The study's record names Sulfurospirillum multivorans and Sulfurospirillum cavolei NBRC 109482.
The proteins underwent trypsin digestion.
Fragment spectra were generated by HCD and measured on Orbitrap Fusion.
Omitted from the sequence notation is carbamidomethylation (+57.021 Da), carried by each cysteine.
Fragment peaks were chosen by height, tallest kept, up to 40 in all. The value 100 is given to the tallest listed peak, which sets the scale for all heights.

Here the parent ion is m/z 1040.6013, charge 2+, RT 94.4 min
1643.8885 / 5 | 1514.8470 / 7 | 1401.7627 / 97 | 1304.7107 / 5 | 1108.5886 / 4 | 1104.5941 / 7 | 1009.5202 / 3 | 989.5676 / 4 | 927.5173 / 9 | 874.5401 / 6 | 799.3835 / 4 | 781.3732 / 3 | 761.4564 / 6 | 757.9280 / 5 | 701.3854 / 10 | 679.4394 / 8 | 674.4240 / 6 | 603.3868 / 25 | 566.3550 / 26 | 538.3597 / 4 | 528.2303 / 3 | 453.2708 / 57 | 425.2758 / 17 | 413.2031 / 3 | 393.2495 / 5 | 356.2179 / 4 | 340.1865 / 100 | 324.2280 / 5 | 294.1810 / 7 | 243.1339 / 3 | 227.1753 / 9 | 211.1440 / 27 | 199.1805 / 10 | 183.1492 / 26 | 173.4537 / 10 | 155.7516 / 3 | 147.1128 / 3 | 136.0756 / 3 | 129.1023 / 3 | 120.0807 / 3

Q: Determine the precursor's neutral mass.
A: By the relation M = (m/z − 1.00728) × 2, M is 2079.188 Da.

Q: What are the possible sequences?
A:
- IIPIEIPSLDDLSAPIVFK, 0.99

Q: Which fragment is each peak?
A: y1+ at 147.1128; y2+ at 294.1810; y3+ at 393.2495; y5+ at 603.3868; y6+ at 674.4240; y7+ at 761.4564; y8+ at 874.5401; y9+ at 989.5676; y10+ at 1104.5941; y12+ at 1304.7107; y13+ at 1401.7627; y13++ at 701.3854; y14+ at 1514.8470; y14++ at 757.9280; y15+ at 1643.8885; y17++ at 927.5173; b2+ at 227.1753; b3+ at 324.2280; b5+ at 566.3550; b6+ at 679.4394; y1-H2O+ at 129.1023; a2+ at 199.1805; a5+ at 538.3597; internal IP-CO at 183.1492; internal IP at 211.1440; internal IE at 243.1339; internal PIE at 340.1865; internal IEI at 356.2179; internal PSLD at 413.2031; internal IPIE at 453.2708; internal PSLDD at 528.2303; immonium F at 120.0807